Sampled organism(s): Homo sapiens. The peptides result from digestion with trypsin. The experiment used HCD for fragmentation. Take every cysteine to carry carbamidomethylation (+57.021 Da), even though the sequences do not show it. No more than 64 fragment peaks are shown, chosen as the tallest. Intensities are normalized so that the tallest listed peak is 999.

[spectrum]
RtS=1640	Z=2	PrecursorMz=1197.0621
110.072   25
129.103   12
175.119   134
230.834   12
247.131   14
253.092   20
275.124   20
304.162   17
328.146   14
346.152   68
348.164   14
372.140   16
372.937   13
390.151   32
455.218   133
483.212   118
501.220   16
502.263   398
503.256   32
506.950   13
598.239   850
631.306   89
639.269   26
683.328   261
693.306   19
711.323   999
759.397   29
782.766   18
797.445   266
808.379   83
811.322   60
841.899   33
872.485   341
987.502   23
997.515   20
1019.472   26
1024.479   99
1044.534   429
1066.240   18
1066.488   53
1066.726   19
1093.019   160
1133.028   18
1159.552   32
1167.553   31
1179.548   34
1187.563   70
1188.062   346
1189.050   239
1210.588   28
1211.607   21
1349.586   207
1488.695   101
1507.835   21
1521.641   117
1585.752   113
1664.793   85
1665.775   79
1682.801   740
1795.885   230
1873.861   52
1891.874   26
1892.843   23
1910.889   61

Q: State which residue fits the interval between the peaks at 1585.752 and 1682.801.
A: For a gap of 97.049, the match is proline (P), with residue mass 97.053.

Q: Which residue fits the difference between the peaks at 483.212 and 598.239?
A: Gap: 115.027 | Match: aspartate (D) | Residue mass: 115.027

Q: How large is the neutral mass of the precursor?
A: Taking the proton mass 1.00728 off the m/z and then multiplying by 2 gives 2392.110 Da.

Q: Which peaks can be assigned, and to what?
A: 175.12 y1 | 304.16 y2 | 502.26 y4 | 631.31 y5 | 759.40 y6 | 872.49 y7 | 1044.53 y9 | 1159.55 y10 | 1488.70 y14 | 1585.75 y15 | 1682.80 y16 | 841.90 y16^2 | 1795.89 y17 | 1093.02 y20^2 | 346.15 b3 | 483.21 b4 | 598.24 b5 | 711.32 b6 | 808.38 b7 | 1019.47 b10 | 1349.59 b13 | 1521.64 b15 | 1891.87 b18 | 1664.79 y16-18 | 1665.78 y16-17 | 1133.03 y21-17^2 | 693.31 b6-18 | 1873.86 b18-18 | 455.22 a4 | 683.33 a6 | 1188.06 parent-18^2 | 247.13 int. HH-28 | 253.09 int. HD | 275.12 int. HH | 390.15 int. HHD | 110.07 immonium H

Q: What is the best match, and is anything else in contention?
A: (-17.03)-QPHHDLPPGGSQDGDLKEPTER - 99%

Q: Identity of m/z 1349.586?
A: Peak at m/z 1349.586, assigned b13: the first 13 residues (QPHHDLPPGGSQD), charge 1+.

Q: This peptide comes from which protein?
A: Carbohydrate sulfotransferase 8 (CHST8, Q9H2A9), residues 53 to 74.